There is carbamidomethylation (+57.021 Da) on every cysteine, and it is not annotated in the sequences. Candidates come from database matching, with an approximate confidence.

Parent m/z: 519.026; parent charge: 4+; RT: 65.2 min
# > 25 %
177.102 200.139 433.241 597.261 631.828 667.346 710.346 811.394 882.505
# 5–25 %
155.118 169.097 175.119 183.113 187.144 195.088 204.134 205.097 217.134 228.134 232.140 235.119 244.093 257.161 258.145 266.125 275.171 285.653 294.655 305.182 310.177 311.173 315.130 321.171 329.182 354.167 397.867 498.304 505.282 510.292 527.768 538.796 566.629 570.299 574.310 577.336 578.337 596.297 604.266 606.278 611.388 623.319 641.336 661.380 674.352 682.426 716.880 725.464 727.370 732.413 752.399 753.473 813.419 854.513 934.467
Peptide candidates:
1) RLVEIAAEHGADAVAHGATGK	0.99
Mods: none
Elemental formula: C88H145N29O29
Bonds covered: 15 of 20
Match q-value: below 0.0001
Species: Ruegeria pomeroyi
Neutral mass: 2072.075 Da
Fragment assignments: 204.13 (y2), 244.09 (int. GAD), 266.13 (int. HGA), 285.65 (y6++), 305.18 (y3), 315.13 (int. GADA), 321.17 (y7++), 397.87 (y13+++), 433.24 (y5), 498.30 (b4), 527.77 (y12++), 538.80 (b10++), 566.63 (b17+++), 570.30 (y6), 574.31 (b11++), 596.30 (y13++), 611.39 (b5), 631.83 (b12++), 641.34 (y7), 667.35 (b13++), 682.43 (b6), 716.88 (b14++), 752.40 (b15++), 854.51 (a8), 882.51 (b8)

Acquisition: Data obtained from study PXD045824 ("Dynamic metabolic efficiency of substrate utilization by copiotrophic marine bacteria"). The study's record names Alteromonas macleodii and Ruegeria pomeroyi DSS-3. Recorded for this sample: strain: DSS-3; material: cells; medium: glucose + acetate. Digestion: trypsin. Spectrometer: Orbitrap Fusion.